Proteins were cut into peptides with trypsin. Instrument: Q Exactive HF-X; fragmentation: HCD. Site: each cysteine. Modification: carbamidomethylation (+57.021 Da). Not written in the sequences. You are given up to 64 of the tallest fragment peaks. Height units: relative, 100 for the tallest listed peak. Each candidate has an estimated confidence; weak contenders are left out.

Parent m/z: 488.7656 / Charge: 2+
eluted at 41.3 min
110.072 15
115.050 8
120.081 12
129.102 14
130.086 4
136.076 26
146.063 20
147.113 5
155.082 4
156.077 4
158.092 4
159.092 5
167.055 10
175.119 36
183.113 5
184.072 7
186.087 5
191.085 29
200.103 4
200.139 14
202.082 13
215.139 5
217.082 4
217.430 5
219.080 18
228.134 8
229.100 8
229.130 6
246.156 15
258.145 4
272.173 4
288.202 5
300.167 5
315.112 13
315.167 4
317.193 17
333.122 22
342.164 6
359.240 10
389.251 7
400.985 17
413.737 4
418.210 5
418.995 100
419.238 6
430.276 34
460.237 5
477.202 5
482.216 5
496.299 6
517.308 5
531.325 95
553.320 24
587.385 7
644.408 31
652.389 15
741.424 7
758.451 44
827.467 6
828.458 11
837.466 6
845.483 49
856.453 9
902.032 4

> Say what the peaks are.
175.119 -> y1 +R | 246.156 -> y2 +A | 317.193 -> y3 +A | 430.276 -> y4 +L | 531.325 -> y5 +T | 644.408 -> y6 +L | 758.451 -> y7 +N | 845.483 -> y8 +S | 219.080 -> b2 +MS | 333.122 -> b3 +N | 158.092 -> y1-17 | 229.130 -> y2-17 | 300.167 -> y3-17 | 741.424 -> y7-17 | 827.467 -> y8-18 | 828.458 -> y8-17 | 315.112 -> b3-18 | 191.085 -> a2 | 184.072 -> internal-SN-18 | 200.139 -> internal-NL-28 | 202.082 -> internal-SN | 215.139 -> internal-LT | 228.134 -> internal-NL | 315.167 -> internal-SNL

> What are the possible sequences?
MSNLTLAAR, probability 99%